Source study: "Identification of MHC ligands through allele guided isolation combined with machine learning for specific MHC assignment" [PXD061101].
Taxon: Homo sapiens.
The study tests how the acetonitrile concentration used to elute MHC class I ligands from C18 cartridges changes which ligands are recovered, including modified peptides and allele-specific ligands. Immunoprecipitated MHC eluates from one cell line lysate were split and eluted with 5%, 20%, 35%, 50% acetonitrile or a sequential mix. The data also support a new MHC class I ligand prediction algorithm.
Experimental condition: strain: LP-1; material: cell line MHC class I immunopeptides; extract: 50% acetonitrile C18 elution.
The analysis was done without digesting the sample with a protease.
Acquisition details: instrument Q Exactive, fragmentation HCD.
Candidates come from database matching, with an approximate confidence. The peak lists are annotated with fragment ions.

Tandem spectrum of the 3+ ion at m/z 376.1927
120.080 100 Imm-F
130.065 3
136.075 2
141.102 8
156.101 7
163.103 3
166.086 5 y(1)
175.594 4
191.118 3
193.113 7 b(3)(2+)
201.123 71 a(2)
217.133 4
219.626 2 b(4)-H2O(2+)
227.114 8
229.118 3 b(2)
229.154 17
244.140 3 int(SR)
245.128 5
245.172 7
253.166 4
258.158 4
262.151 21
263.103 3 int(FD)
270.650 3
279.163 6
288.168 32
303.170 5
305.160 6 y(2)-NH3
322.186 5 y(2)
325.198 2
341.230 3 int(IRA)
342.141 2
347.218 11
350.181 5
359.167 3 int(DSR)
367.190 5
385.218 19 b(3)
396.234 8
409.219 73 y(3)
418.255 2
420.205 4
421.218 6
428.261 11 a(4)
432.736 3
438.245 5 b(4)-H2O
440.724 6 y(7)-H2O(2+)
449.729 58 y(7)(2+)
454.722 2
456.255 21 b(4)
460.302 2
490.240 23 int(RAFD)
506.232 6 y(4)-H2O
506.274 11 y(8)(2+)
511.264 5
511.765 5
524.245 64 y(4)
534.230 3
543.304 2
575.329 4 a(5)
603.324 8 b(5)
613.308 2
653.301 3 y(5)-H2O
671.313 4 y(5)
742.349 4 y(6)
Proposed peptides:
1) DIRAFDSRF, probability 0.99
Theoretical neutral mass: 1125.5567 Da | Share of listed intensity explained: 71% | Bonds covered: 8 of 8 | Protein match: 5'-3' exoribonuclease 1 (XRN1, Q8IZH2) | Location: 835-843 | Organism: Homo sapiens | Order not fixed by the main ion series: none